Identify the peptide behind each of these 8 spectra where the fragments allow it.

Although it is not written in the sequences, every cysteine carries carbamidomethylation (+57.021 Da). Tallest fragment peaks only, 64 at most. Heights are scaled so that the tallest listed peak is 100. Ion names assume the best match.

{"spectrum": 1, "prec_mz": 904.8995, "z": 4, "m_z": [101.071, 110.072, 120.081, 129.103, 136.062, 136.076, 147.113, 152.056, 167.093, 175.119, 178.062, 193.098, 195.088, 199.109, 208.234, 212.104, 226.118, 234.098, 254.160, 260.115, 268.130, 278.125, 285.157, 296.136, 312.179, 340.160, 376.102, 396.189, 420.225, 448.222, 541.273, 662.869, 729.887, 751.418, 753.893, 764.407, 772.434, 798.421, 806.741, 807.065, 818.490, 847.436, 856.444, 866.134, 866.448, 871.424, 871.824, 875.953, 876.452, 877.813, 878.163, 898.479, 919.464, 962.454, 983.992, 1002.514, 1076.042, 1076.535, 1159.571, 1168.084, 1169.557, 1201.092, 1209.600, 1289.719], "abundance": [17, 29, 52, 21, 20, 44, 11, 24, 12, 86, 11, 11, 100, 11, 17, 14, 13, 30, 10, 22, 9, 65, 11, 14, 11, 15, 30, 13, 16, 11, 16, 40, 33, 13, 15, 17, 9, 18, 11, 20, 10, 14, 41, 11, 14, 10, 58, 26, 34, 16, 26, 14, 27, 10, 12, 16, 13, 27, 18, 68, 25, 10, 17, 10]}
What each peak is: 175.12 = y1 | 120.08 = immonium F | 136.08 = immonium Y | 110.07 = immonium H | 798.42 = y7 | 101.07 = immonium Q | 1002.51 = y9 | 420.23 = a5 | 285.16 = b4 | 448.22 = b5 | 312.18 = y2
Peptide: GGLGYQPN(+0.98)QYGM(+15.99)SPQAPHGY(+79.97)ASSPAGFGQSTLHR isolated at M+1 (prob. 25%); else GGLGYQPNQYGM(+15.99)SPQ(+0.98)APHGY(+79.97)ASSPAGFGQSTLHR isolated at M+1 (prob. 5%); else GGLGYQPNQ(+0.98)YGM(+15.99)SPQAPHGY(+79.97)ASSPAGFGQSTLHR isolated at M+1 (prob. 5%); else GGLGYQPNQYGM(+15.99)SPQAPHGY(+79.97)ASSPAGFGQSTLHR isolated at M+2 (prob. 5%); else other (prob. 60%)

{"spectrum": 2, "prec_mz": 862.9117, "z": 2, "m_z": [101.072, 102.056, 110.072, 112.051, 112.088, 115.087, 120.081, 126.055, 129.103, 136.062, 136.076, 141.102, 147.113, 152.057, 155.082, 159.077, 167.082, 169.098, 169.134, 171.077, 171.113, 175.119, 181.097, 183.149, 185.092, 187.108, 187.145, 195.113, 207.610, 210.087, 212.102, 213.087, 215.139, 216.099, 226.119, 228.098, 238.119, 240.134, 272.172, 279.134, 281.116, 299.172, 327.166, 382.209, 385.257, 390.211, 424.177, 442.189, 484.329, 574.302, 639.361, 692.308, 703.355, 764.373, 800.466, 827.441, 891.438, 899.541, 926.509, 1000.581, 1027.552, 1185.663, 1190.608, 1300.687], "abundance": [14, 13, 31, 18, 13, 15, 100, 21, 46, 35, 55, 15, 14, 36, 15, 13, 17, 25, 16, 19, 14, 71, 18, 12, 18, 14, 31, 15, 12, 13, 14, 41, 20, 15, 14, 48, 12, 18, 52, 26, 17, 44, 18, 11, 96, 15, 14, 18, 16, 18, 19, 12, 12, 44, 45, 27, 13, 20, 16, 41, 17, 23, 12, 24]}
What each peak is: 385.26 = y3 | 175.12 = y1 | 228.10 = b3-H3PO4 | 800.47 = y7 | 1000.58 = y9 | 1300.69 = y12 | 1185.66 = y11 | 899.54 = y8 | 171.08 = b2-H3PO4 | 327.17 = b4-H3PO4 | 442.19 = b5-H3PO4 | 484.33 = y4 | 101.07 = immonium Q | 112.09 = immonium R-NH3
Peptide: S(+79.97)TGVDGQTVNTTVPIR (prob. 65%); else ST(+79.97)GVDGQTVNTTVPIR (prob. 35%)

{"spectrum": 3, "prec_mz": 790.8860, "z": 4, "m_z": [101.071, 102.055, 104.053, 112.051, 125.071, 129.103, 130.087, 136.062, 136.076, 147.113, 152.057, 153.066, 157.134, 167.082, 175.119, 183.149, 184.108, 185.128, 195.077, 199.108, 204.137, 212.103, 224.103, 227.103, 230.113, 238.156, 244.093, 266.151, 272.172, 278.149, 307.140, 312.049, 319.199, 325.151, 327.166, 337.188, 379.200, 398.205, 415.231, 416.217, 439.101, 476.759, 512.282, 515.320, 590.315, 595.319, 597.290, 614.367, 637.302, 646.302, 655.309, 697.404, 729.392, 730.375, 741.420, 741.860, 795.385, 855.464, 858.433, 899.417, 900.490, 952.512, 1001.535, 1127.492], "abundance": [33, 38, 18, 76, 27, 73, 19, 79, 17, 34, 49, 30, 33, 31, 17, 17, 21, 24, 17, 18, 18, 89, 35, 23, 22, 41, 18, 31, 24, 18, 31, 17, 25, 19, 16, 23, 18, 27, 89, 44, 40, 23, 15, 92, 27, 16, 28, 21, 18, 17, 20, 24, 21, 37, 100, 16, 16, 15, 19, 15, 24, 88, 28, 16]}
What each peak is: 741.42 = y7 | 515.32 = y5 | 952.51 = y9 | 129.10 = y1-H2O | 102.06 = immonium E | 147.11 = y1 | 101.07 = immonium Q | 597.29 = int. PPTTAE | 319.20 = y3 | 697.40 = b6-H3PO4 | 476.76 = y9 2+ | 655.31 = b11 2+ | 130.09 = y1-NH3 | 646.30 = b11-H2O 2+ | 795.39 = b6 | 327.17 = int. PTQ | 512.28 = b9-H3PO4 2+ | 855.46 = y8
Peptide: RKLS(+79.97)TEPTQSTPPTTAESSQPNPEPVTAK isolated at M+1 (prob. 55%); else RKLST(+79.97)EPTQSTPPTTAESSQPNPEPVTAK isolated at M+1 (prob. 25%); else other (prob. 20%)

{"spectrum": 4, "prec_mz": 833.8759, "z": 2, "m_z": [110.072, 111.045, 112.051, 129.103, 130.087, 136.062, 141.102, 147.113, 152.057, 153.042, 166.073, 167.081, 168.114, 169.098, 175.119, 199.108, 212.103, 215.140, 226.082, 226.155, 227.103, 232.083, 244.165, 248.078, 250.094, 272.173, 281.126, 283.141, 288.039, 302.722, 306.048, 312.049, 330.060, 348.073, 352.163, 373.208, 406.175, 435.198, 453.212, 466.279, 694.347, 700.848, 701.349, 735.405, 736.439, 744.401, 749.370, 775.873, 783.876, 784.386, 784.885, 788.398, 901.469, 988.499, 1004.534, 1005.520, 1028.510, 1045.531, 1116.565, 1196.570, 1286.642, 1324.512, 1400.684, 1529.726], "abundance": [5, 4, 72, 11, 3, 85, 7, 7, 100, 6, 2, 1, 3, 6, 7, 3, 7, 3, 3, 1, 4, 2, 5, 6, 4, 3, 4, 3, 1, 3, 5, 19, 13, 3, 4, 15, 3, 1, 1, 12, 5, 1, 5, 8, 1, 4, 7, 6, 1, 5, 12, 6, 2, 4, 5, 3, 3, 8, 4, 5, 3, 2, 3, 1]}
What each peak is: 373.21 = y3 | 784.89 = p-H3PO4 2+ | 129.10 = y1-H2O | 1045.53 = y10 | 749.37 = y15-H3PO4 2+ | 141.10 = a2 | 147.11 = y1 | 788.40 = y7 | 169.10 = b2 | 1196.57 = b13-H3PO4 | 701.35 = y6 | 1116.57 = y11 | 352.16 = b4-H3PO4 | 988.50 = y9 | 1400.68 = y14-H3PO4 | 1286.64 = y13-H3PO4 | 130.09 = y1-NH3 | 283.14 = b3 | 1028.51 = y10-NH3 | 901.47 = y8 | 453.21 = b5-H3PO4 | 700.85 = y14-H3PO4 2+
Peptide: APNS(+79.97)TAGSISGRDPEK (prob. 50%); else APNST(+79.97)AGSISGRDPEK (prob. 50%)

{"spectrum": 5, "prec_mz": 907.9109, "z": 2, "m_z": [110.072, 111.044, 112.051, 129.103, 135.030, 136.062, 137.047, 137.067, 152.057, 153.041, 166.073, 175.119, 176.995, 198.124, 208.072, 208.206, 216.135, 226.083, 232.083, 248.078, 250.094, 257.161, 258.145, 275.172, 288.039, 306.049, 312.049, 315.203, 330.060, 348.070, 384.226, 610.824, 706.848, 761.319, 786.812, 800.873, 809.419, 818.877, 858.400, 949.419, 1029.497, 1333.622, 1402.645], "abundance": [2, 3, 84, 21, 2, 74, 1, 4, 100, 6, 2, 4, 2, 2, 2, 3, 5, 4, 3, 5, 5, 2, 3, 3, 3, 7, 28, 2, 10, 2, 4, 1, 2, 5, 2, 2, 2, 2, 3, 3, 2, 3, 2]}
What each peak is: 129.10 = y1-H2O | 384.23 = b4-H3PO4 | 258.15 = y2-NH3 | 949.42 = y8 | 1333.62 = y12 | 275.17 = y2 | 1402.65 = y13-H3PO4 | 315.20 = b3 | 257.16 = y2-H2O
Peptide: VSKS(+79.97)PSSITTNDQDQK (prob. 90%)
Modified residues: phosphorylation on S4; Calculated monoisotopic mass: 1813.8095 Da; Mass error: -1.2 ppm; Bond coverage: 4 of 15; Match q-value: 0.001; Specificity: one end was not made by the enzyme; Residues the ladder does not order: V1-K3, P5-I8, T9-D14, Q15-K16

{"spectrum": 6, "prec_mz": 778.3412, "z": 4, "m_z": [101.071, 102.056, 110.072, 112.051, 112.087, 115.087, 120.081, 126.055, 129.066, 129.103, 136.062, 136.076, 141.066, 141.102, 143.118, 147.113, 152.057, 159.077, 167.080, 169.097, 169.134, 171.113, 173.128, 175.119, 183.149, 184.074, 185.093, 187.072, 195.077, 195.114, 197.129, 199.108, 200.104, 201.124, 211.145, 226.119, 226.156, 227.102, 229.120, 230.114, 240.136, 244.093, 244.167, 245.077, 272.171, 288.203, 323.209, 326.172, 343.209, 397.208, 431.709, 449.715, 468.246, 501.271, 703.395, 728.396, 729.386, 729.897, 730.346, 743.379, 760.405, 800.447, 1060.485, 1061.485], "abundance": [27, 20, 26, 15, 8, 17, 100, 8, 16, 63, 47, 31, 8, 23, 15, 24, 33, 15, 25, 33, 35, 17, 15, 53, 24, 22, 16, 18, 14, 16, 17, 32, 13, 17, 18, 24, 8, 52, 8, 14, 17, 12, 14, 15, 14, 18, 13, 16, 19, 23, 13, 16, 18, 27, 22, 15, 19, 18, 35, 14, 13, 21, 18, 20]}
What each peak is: -
Peptide: no peptide assigned

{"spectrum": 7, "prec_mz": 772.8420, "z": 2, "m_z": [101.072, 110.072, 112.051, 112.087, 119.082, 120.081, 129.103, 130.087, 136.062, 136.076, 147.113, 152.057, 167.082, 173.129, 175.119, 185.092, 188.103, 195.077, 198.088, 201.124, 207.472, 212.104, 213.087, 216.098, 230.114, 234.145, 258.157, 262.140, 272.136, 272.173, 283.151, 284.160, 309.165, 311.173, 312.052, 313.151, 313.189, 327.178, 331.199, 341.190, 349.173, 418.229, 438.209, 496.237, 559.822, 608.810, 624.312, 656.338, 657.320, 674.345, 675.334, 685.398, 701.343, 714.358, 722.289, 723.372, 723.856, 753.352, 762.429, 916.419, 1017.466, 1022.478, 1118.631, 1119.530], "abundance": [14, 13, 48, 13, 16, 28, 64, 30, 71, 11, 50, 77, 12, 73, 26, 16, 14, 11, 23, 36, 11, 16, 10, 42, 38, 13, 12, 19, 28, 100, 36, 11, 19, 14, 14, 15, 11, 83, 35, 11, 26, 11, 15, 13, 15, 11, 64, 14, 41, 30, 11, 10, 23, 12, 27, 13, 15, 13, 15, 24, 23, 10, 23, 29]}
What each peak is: 327.18 = b3-H3PO4 | 129.10 = y1-H2O | 147.11 = y1 | 130.09 = y1-NH3 | 1119.53 = y11 | 120.08 = immonium F | 349.17 = y3 | 262.14 = y2 | 496.24 = y4 | 112.09 = immonium R-NH3 | 258.16 = b2 | 1022.48 = y10
Peptide: RTS(+79.97)PPPSSSAFSDK isolated at M+1 (prob. 98%)
Modified residues: phosphorylation on S3; Calculated monoisotopic mass: 1542.6716 Da; Bond coverage: 7 of 13; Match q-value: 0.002; Residues the ladder does not order: R1-T2, P5-A10

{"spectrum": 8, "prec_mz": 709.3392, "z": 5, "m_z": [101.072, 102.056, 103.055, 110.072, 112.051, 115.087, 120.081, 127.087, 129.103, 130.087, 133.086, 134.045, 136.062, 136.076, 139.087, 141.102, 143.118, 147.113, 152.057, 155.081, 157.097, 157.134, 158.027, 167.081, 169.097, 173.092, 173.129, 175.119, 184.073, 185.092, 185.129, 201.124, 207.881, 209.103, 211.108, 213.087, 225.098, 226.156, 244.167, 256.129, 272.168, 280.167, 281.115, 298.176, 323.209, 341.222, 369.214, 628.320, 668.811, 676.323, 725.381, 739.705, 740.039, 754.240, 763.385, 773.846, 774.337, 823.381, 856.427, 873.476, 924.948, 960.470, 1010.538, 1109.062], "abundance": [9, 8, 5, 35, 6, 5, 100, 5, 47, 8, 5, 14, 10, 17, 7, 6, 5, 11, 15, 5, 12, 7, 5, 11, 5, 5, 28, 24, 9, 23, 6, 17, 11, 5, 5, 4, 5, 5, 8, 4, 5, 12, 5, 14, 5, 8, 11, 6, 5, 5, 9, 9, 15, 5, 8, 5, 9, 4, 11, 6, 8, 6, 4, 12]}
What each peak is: 110.07 = immonium H | 175.12 = y1 | 740.04 = y20 3+ M+1 | 1109.06 = y20 2+ | 856.43 = y15 2+ | 739.71 = y20 3+ | 101.07 = immonium Q | 184.07 = b2-H3PO4 | 924.95 = y16 2+ | 763.39 = y21 3+ | 102.06 = immonium E | 873.48 = y7 | 960.47 = y17 2+ | 754.24 = b7-H2O | 1010.54 = y8
Peptide: NS(+79.97)SSQTSIAPSIAPSIAHSTTTSHSHNQLLTER isolated at M+2 (prob. 40%); else NSSS(+79.97)QTSIAPSIAPSIAHSTTTSHSHNQLLTER isolated at M+2 (prob. 15%); else NSS(+79.97)SQTSIAPSIAPSIAHSTTTSHSHNQLLTER isolated at M+2 (prob. 15%); else NSSSQTS(+79.97)IAPSIAPSIAHSTTTSHSHNQLLTER isolated at M+2 (prob. 10%); else other (prob. 20%)

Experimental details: The origin of the sample is Neurospora crassa. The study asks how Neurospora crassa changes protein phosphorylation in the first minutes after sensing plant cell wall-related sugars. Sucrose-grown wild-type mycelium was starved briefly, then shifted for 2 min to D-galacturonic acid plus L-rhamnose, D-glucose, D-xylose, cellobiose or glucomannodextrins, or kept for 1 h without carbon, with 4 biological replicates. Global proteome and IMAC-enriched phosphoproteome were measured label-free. Protein cleavage by trypsin. Tandem mass spectra were obtained on Q Exactive.